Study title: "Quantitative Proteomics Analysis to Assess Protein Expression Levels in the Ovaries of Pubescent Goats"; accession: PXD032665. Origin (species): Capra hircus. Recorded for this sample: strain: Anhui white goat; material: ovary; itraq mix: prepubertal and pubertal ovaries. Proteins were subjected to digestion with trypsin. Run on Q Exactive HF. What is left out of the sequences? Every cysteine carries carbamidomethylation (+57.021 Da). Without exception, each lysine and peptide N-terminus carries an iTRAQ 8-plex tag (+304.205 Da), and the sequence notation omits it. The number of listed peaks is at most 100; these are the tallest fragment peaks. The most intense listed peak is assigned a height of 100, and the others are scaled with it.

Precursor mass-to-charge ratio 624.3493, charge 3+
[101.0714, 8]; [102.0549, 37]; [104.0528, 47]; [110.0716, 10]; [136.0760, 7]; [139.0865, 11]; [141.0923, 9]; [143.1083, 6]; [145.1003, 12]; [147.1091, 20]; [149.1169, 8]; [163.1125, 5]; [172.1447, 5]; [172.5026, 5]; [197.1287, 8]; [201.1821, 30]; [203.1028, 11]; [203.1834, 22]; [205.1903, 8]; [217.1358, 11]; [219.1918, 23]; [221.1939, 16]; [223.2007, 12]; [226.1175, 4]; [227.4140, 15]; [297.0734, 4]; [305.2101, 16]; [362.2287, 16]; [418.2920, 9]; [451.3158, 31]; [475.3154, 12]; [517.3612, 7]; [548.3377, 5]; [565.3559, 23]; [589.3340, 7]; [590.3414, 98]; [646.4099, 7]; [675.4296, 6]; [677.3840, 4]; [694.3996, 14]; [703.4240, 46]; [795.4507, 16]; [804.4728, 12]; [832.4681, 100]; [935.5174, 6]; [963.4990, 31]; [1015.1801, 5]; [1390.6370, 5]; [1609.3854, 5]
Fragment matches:
ion	m/z
Imm-E	102.0549
Imm-M	104.0528
cleaved tag	305.2101
b1	362.2287
y1	451.3158
b2	475.3154
y2	565.3559
b3	590.3414
a4	675.4296
y3	694.3996
b4	703.4240
y4	795.4507
a5	804.4728
b5	832.4681
a6	935.5174
b6	963.4990
Candidate sequences:
1. GLDLEMLTENK (prob. 99%)
Mods: only the fixed ones | Formula: C67[13C]14H139N19[15N]2O26S | Precursor error: -3.8 ppm | Matched intensity: 61% | Cleavages seen: 10 of 10 | From protein: SAM and SH3 domain-containing protein 1 (SASH1, A0A8C2RQV1) | Position in protein: 1100-1110 | Organism: Capra hircus | Measured neutral mass: 1870.026 Da